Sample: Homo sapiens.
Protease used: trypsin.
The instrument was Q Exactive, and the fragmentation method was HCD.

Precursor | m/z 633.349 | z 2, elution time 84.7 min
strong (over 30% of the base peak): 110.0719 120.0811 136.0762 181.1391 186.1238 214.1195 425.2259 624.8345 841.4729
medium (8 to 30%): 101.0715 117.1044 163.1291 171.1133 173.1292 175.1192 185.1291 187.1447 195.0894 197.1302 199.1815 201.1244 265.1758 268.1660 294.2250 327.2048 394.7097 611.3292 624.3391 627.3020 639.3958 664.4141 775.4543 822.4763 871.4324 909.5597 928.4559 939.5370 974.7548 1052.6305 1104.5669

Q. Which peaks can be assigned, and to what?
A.
immonium F	120.0811
y1-H2O	163.1291
y1	181.1391
y2	294.2250
b3	425.2259
precursor-H2O²⁺	624.3391
precursor-NH3²⁺	624.8345
b5	627.3020
y5	639.3958
y7	841.4729
b7	871.4324

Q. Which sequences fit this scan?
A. R(+6.02)FDAMPFTLR(+6.02) 99%